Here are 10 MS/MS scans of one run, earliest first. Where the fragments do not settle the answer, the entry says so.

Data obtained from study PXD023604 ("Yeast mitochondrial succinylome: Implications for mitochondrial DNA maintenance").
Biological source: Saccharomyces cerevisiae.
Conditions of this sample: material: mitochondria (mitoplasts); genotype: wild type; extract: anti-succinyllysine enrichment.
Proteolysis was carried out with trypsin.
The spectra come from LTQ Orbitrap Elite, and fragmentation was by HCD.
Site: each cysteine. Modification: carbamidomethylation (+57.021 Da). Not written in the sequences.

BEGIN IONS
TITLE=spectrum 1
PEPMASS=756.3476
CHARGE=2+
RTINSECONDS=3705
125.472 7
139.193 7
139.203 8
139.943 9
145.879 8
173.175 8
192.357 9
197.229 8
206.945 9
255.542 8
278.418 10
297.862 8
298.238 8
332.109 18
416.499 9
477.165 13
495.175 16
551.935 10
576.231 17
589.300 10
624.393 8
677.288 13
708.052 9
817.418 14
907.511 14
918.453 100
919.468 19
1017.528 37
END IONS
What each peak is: 918.453 is y7, 1017.528 is y8, 332.109 is b3, 576.231 is b5-18, 495.175 is b4, 817.418 is y6, 677.288 is b6-18, 477.165 is b4-18, 589.300 is y5
Rank 1: ESDYVTK(succ)QNAEK
Match confidence: 0.85
Other candidates: nothing close
PTMs: succinylation on K7
Calculated mass: 1510.6787 Da
Precursor mass error: +1.3 ppm
Cleavages seen: 5 of 11
Residues the ladder does not order: E1-D3, Q8-K12

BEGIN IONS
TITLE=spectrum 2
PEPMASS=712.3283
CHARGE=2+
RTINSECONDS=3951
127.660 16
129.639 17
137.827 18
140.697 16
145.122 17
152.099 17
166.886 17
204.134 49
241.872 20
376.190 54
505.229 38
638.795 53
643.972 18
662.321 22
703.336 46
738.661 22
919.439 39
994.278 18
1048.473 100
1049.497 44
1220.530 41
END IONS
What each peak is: 1048.473 is b7, 376.190 is b2, 638.795 is y10(2+), 204.134 is y2, 703.336 is precursor-18(2+), 1220.530 is b9, 919.439 is y8, 505.229 is b3
Rank 1: FK(succ)EWNDKGDGK
Match confidence: 0.99
Other candidates: nothing close
PTMs: succinylation on K2
Calculated mass: 1422.6416 Da
Precursor mass error: +0.3 ppm
Cleavages seen: 5 of 10
Residues the ladder does not order: W4-K7, G8-D9, G10-K11

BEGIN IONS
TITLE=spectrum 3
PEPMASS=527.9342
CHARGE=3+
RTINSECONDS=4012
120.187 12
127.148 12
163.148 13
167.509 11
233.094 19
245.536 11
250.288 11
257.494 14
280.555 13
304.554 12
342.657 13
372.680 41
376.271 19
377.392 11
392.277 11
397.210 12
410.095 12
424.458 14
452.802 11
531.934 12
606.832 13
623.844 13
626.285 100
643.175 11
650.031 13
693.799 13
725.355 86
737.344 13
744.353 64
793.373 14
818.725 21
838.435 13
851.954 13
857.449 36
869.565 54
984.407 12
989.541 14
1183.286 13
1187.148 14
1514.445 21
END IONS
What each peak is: 626.285 is y5, 725.355 is y6, 744.353 is b6, 372.680 is b6(2+), 857.449 is b7, 838.435 is y7
Rank 1: K(succ)GDKNTIVSSYNR
Match confidence: 0.65
Other candidates: KGDK(succ)NTIVSSYNR, 0.25

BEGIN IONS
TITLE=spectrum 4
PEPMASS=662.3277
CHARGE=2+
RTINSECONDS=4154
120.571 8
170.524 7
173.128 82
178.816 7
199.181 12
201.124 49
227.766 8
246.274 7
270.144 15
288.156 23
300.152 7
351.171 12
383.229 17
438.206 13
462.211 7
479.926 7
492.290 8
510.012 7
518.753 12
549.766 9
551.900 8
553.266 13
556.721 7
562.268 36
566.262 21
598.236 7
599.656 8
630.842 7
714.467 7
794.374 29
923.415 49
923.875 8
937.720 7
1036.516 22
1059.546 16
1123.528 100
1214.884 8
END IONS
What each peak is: 1123.528 is y9, 173.128 is a2, 201.124 is b2, 923.415 is y7, 562.268 is y9(2+), 794.374 is y6, 288.156 is b3, 566.262 is y5, 383.229 is b4-18, 270.144 is b3-18, 438.206 is y4, 553.266 is y9-18(2+), 518.753 is y8(2+), 351.171 is y3, 462.211 is y7(2+)
Rank 1: SISLEK(succ)QSGM(ox)K
Match confidence: 0.99
Other candidates: nothing close
PTMs: succinylation on K6 and oxidation on M10
Calculated mass: 1322.6388 Da
Precursor mass error: +1.6 ppm
Cleavages seen: 7 of 10
Residues the ladder does not order: S1-I2, G9-K11

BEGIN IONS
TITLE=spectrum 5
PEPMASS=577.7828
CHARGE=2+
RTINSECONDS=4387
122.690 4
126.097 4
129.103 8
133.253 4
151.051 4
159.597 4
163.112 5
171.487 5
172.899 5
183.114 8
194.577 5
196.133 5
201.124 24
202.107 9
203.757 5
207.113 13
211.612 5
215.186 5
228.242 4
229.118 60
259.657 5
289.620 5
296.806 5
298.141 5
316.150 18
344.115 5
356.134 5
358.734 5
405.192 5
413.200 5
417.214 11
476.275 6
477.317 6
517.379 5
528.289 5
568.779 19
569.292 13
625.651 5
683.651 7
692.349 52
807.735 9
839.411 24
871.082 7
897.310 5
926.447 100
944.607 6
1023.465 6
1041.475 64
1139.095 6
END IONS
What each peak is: 926.447 is y7, 1041.475 is y8, 229.118 is b2, 692.349 is y5, 201.124 is a2, 839.411 is y6, 568.779 is precursor-18(2+), 316.150 is b3, 129.103 is y1-18, 1023.465 is y8-18, 476.275 is y3, 298.141 is b3-18
Rank 1: LDSFDTK(succ)TK
Match confidence: 0.60
Other candidates: LDSFDTKTK(succ), 0.35

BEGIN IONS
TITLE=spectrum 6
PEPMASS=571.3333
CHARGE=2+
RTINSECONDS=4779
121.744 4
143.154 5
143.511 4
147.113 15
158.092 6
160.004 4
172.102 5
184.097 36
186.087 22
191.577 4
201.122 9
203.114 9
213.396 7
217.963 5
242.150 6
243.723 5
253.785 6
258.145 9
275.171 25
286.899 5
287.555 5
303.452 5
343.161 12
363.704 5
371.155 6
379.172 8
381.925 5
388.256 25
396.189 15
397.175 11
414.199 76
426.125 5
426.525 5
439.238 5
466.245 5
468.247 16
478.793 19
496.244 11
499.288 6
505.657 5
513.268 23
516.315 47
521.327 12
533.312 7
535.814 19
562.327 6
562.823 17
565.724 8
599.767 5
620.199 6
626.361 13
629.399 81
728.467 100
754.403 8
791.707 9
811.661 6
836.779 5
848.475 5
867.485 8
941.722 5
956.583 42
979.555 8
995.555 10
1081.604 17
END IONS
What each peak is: 728.467 is y6, 629.399 is y5, 414.199 is b3, 516.315 is y4, 956.583 is y7, 388.256 is y3, 275.171 is y2, 513.268 is b4, 186.087 is b2, 535.814 is y8(2+), 478.793 is y7(2+), 562.823 is precursor-17(2+), 396.189 is b3-18, 147.113 is y1, 343.161 is NK(succ) internal, 496.244 is b4-17, 397.175 is b3-17, 995.555 is b8, 258.145 is y2-17, 754.403 is b6, 242.150 is IQ internal, 562.327 is precursor-18(2+), 158.092 is a2, 499.288 is y4-17
Rank 1: ANK(succ)VIQLQK
Match confidence: 0.99
Other candidates: nothing close
PTMs: succinylation on K3
Calculated mass: 1140.6503 Da
Precursor mass error: +1.6 ppm
Cleavages seen: 8 of 8
Residues the ladder does not order: none

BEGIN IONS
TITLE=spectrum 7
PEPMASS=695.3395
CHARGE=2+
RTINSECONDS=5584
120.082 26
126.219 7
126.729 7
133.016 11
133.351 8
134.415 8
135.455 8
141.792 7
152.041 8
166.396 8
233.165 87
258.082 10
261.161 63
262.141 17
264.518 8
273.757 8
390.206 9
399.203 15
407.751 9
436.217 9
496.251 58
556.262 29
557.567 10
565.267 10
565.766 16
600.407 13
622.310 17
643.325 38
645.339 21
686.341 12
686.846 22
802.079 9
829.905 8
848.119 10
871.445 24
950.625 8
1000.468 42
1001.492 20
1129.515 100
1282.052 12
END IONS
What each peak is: 1129.515 is y8, 233.165 is a2, 261.161 is b2, 496.251 is y4, 1000.468 is y7, 643.325 is y5, 556.262 is b8-17(2+), 120.082 is immonium F, 871.445 is y6, 262.141 is y2, 399.203 is y3, 686.341 is precursor-18(2+), 565.267 is y8(2+), 436.217 is y6(2+), 390.206 is b3
Rank 1: FLEEK(succ)FPHDK
Match confidence: 0.99
Other candidates: nothing close
PTMs: succinylation on K5
Calculated mass: 1388.6612 Da
Precursor mass error: +2.3 ppm
Cleavages seen: 7 of 9
Residues the ladder does not order: F1-L2, D9-K10

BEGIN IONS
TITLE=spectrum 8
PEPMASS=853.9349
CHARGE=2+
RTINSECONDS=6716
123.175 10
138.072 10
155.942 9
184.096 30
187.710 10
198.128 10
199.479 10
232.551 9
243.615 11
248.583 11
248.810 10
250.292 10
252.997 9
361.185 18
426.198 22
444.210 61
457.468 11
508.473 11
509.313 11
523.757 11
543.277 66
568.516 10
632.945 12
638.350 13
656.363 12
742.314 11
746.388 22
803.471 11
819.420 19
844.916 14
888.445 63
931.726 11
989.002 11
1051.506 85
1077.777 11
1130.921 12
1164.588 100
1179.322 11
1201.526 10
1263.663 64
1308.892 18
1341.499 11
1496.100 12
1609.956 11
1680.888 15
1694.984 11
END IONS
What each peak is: 1164.588 is y10, 1051.506 is y9, 543.277 is b4, 1263.663 is y11, 888.445 is y8, 444.210 is b3, 426.198 is b3-18, 746.388 is y12(2+), 819.420 is b6, 361.185 is y3, 638.350 is b5-18, 656.363 is b5
Rank 1: NTK(succ)VIYGELVEGER
Match confidence: 0.90
Other candidates: nothing close
PTMs: succinylation on K3
Calculated mass: 1705.8523 Da
Precursor mass error: +1.7 ppm
Cleavages seen: 6 of 13
Residues the ladder does not order: N1-T2, G7-E11, G12-R14

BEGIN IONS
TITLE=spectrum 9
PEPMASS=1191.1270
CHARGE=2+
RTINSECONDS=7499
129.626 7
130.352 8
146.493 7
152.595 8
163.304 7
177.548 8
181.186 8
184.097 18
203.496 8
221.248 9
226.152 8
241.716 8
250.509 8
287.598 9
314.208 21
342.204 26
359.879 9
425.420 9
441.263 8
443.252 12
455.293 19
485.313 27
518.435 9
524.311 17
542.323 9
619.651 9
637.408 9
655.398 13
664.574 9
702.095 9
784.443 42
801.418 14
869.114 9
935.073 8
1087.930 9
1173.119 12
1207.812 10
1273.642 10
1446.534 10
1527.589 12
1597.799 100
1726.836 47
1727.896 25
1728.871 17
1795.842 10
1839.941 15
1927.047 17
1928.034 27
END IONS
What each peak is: 1597.799 is y14, 1726.836 is y15, 784.443 is b6, 485.313 is y4, 342.204 is b2, 314.208 is a2, 455.293 is b3, 524.311 is b4-18, 1839.941 is y16, 801.418 is y7, 655.398 is b5, 443.252 is LSLE internal, 1273.642 is y11, 542.323 is b4, 637.408 is b5-18
Rank 1: K(succ)ILSLEPLNIETENSDPQLK
Match confidence: 0.90
Other candidates: nothing close
PTMs: succinylation on K1
Calculated mass: 2380.2373 Da
Precursor mass error: +0.9 ppm
Cleavages seen: 8 of 19
Residues the ladder does not order: K1-I2, P7-N9, I10-E13, N14-D16, P17-K20

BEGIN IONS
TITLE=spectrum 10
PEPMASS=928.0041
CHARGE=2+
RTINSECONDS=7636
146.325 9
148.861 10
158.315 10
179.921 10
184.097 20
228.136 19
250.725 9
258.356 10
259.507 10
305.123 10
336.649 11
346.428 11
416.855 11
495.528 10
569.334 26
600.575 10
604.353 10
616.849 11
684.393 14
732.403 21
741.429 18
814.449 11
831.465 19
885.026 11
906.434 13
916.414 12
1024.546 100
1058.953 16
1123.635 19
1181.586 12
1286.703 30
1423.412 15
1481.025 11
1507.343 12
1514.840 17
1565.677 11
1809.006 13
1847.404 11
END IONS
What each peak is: 1024.546 is y9, 1286.703 is y11, 569.334 is b4, 732.403 is b5, 831.465 is b6, 1123.635 is y10, 228.136 is b2, 741.429 is y7, 684.393 is y6, 814.449 is y13(2+)
Rank 1: NIIK(succ)YVPWGPPLETK
Match confidence: 0.90
Other candidates: nothing close
PTMs: succinylation on K4
Calculated mass: 1853.9927 Da
Precursor mass error: +0.5 ppm
Cleavages seen: 6 of 14
Residues the ladder does not order: N1-I2, I3-K4, P7-W8, P10-K15